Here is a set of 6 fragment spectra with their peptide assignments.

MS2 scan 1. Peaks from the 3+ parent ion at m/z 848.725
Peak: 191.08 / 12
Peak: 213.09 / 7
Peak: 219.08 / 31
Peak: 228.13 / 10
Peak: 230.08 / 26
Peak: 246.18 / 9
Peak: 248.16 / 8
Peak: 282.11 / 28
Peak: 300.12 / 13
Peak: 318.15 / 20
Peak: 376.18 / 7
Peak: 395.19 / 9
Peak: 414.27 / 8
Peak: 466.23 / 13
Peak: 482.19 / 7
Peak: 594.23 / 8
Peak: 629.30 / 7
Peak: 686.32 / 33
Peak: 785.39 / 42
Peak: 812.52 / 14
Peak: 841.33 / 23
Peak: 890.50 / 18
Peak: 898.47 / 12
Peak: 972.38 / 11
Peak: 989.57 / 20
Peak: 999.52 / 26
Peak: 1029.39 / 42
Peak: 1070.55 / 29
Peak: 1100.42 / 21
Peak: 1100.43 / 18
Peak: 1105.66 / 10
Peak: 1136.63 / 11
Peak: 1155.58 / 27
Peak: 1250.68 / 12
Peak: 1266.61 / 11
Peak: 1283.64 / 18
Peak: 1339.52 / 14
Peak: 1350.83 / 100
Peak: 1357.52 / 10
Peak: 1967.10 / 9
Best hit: HFMFYDMGASSTVATIVGYSMTK
Conf.: secure
Ion assignments:
y2 248.16
y4 466.23
b10++ 594.23
y5 629.30
y6 686.32
y7 785.39
b6 841.33
y8 898.47
b7 972.38
y9 999.52
b8 1029.39
y10 1070.55
b9 1100.43
b12-H2O 1357.52

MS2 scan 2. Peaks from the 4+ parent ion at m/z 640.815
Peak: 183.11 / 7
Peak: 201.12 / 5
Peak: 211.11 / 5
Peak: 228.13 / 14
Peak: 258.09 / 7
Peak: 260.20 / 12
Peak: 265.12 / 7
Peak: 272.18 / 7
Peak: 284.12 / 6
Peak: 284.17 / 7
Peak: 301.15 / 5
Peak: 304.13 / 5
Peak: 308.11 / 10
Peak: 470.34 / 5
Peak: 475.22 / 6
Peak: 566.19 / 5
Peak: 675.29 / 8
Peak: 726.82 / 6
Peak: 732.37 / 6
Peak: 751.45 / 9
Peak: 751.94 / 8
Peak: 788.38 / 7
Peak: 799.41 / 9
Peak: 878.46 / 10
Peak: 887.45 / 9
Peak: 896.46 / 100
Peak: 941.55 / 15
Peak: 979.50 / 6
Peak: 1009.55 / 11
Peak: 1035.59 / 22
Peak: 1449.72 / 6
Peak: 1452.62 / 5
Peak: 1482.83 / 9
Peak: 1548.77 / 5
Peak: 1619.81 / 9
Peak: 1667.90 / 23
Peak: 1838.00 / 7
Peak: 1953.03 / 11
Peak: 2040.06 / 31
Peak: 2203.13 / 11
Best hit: FC[Carbamidomethyl]EEVITKGDSEGVLPC[Carbamidomethyl]LIEHK
Conf.: probable
Ion assignments:
y2 284.17
internal KGD 301.15
b2 308.11
b4 566.19
b13++ 726.82
y6 799.41
y7-H2O 878.46
y7 896.46
y8 1009.55
b13 1452.62

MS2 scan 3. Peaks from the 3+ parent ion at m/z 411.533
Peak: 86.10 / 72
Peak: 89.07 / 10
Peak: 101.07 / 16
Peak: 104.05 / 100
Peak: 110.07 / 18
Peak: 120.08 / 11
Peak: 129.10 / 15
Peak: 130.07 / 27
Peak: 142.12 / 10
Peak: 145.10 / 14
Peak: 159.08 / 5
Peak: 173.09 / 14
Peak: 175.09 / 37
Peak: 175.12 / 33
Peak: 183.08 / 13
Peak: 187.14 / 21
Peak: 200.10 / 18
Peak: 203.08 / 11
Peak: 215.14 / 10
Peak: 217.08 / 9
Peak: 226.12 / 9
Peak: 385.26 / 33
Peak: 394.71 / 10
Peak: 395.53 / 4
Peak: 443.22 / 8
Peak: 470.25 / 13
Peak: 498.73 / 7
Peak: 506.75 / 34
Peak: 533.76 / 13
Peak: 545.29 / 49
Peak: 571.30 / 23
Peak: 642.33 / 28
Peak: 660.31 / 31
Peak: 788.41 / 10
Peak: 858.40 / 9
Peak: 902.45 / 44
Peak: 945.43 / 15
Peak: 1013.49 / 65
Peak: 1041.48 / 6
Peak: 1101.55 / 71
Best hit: MAQNKDC[Carbamidomethyl]PIR
Conf.: secure
Ion assignments:
Imm-L/I 86.10
Imm-Q 101.07
Imm-M 104.05
a2 175.09
y1 175.12
internal AQ 200.10
b2 203.08
y3 385.26
y6++ 394.71
y7-NH3++ 443.22
y8-H2O++ 506.75
y4 545.29
y5 660.31
y6 788.41
y7 902.45
y8-NH3 1013.49
y9 1101.55

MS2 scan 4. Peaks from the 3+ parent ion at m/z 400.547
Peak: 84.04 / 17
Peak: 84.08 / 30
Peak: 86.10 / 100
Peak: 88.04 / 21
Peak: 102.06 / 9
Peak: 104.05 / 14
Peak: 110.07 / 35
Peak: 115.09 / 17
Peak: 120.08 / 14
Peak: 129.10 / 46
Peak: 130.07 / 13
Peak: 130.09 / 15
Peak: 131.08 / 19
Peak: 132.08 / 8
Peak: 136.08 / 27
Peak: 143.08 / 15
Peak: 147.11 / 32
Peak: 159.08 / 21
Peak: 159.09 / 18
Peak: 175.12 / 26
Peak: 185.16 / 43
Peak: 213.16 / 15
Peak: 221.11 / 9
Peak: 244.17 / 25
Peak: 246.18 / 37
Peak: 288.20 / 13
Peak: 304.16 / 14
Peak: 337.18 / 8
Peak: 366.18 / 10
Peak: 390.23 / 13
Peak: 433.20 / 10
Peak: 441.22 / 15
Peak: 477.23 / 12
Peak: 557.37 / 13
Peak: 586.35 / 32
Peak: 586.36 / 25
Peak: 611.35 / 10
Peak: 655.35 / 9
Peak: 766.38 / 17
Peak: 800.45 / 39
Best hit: TGTSEIHLDVK
Conf.: probable
Ion assignments:
Imm-E-H2O 84.04
Imm-K-NH3 84.08
Imm-L/I 86.10
Imm-D 88.04
Imm-E 102.06
Imm-H 110.07
y1-H2O 129.10
y1-NH3 130.09
a2 131.08
y1 147.11
b2 159.08
y2 246.18
internal HLD 366.18
y5 611.35

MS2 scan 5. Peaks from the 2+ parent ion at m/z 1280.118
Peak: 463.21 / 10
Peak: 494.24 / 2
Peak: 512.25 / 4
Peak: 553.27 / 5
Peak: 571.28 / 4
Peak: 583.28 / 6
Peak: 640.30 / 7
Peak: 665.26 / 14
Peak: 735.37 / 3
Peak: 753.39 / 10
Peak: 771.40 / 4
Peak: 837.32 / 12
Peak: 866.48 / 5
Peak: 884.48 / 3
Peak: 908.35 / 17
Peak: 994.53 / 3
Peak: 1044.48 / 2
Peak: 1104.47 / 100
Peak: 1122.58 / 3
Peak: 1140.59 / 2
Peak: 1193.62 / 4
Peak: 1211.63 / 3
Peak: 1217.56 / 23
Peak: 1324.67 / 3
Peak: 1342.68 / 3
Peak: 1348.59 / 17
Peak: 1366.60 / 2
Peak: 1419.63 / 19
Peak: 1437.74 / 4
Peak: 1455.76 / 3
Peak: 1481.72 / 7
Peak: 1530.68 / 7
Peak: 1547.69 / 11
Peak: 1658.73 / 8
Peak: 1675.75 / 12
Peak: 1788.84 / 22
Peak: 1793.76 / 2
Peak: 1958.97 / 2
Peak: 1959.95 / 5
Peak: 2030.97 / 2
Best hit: TVGGGSAAGILQQAMLPVAGDSDC[Carbamidomethyl]QR
Conf.: probable
Ion assignments:
y3 463.21
b7-H2O 512.25
b8-H2O 583.28
b9-H2O 640.30
y5 665.26
b10-H2O 753.39
b10 771.40
y7 837.32
b11-H2O 866.48
b11 884.48
y8 908.35
b12-H2O 994.53
y10 1104.47
b13 1140.59
b14-H2O 1193.62
b14 1211.63
y11 1217.56
b15-H2O 1324.67
b15 1342.68
y12 1348.59
y13 1419.63
b16-H2O 1437.74
b16 1455.76
y14 1547.69
y15-NH3 1658.73
y15 1675.75
y16 1788.84

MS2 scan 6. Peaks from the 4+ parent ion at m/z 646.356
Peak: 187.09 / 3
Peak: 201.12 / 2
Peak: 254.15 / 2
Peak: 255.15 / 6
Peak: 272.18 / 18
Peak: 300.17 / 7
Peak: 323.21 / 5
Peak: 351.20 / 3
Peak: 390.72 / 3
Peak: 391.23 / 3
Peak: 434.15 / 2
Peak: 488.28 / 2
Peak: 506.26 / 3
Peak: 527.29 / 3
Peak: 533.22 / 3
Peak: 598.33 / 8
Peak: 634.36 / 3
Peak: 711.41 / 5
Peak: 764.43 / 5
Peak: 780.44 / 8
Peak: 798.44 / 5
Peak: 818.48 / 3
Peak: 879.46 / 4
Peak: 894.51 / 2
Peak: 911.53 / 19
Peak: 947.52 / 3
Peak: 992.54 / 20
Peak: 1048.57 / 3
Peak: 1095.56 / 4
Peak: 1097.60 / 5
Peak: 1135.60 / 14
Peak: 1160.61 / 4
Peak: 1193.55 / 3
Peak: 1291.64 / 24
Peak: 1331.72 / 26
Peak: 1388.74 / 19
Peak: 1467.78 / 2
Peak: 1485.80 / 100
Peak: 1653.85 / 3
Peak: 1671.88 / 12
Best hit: KNNVAAISLWPGPVSTEAIKDMLK
Conf.: secure
Ion assignments:
internal IS 201.12
internal GPV 254.15
internal LW-CO 272.18
internal LW 300.17
internal PGPV 351.20
b8-H2O++ 390.72
y3 391.23
y4 506.26
b5 527.29
b6 598.33
y5 634.36
b7 711.41
b8-H2O 780.44
b8 798.44
y7 818.48
b9 911.53
y8 947.52
y9 1048.57
y10 1135.60
y12 1331.72
y13 1388.74
y14-H2O 1467.78
y14 1485.80
y15-H2O 1653.85
y15 1671.88

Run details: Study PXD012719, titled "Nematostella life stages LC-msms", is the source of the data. Species sampled: Nematostella vectensis. Eggs dejellied with cysteine; lysis in 8 M urea/ammonium bicarbonate, DTT/iodoacetamide, trypsin digestion, C18 StageTip desalting; nanoUHPLC 180-min gradient on 50 cm PepMap C18, Q Exactive Plus, data-dependent top-15 HCD. Proteolytic enzyme: trypsin. The peak lists were processed by MaxQuant, which moves fragments of known charge to their 1+ m/z.